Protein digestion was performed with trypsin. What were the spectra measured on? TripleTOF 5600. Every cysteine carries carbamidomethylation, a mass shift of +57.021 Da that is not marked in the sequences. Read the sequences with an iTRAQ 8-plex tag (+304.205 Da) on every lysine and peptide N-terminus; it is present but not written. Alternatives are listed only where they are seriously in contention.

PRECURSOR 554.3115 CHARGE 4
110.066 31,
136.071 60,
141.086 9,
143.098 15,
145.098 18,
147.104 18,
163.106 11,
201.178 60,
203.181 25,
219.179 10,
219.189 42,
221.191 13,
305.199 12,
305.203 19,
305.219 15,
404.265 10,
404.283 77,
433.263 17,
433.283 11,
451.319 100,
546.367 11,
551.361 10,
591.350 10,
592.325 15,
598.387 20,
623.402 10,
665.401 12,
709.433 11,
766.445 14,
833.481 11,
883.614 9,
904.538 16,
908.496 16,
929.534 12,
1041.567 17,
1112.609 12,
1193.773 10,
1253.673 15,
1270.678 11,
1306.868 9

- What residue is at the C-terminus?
  Lysine, symbol K.

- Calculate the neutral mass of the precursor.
  Result 2213.217 Da; calc: (m/z − 1.00728) × 4.

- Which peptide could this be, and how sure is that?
  SQALEAHAASFAQFK (confident)

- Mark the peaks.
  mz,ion
451.319,y1
598.387,y2
591.350,b3
833.481,b5
1041.567,b7
1112.609,b8
592.325,b9^2+
1270.678,b10
709.433,y3-NH3
1253.673,b10-NH3